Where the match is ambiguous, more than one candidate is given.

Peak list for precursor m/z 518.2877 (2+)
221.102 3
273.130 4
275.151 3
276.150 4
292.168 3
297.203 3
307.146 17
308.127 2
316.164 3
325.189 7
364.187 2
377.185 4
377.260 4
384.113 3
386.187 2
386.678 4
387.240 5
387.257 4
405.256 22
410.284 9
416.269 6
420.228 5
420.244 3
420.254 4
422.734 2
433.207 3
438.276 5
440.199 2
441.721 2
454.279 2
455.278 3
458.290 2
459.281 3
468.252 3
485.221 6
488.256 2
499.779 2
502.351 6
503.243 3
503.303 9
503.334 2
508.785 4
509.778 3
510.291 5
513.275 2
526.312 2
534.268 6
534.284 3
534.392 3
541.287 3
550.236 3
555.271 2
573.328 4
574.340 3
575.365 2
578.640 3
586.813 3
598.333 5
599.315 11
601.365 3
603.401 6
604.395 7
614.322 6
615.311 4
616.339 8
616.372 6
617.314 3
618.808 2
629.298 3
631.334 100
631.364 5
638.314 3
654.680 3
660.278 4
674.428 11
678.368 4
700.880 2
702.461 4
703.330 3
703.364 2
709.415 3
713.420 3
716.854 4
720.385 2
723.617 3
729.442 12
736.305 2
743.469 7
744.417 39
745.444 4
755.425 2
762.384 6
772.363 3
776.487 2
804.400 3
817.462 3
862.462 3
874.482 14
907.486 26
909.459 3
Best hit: KYLPNIC[+57.0215]K
Conf.: 0.98
Elemental formula: C47H78N12O12S
Error: +2.5 ppm
Matched intensity: 50%
Bonds covered: 6 of 7
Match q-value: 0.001
Cleavage: one end was not made by the enzyme
Residues the ladder does not order: C7-K8
Peak annotations: 292.168 b2 | 307.146 y2 | 316.164 y5^2 | 325.189 internal LPN | 364.187 y6-17^2 | 377.260 a3 | 387.240 b3-18 | 405.256 b3 | 420.228 y3 | 438.276 internal LPNI | 485.221 internal PNIC[+57.0215] | 488.256 internal YLPN | 509.778 precursor-17^2 | 534.268 y4 | 598.333 b5-18 | 599.315 b5-17 | 616.339 b5 | 631.334 y5 | 729.442 b6 | 744.417 y6 | 907.486 y7

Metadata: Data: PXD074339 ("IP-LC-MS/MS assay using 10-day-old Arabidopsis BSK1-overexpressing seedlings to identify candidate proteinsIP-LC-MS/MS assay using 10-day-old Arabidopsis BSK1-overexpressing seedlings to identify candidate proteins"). Sample from Arabidopsis thaliana. Sample details: material: seedlings; time: 10 days; extract: anti-GFP immunoprecipitation. Peptides were produced with trypsin as the protease. MS2 spectra: CID, acquired on timsTOF Pro.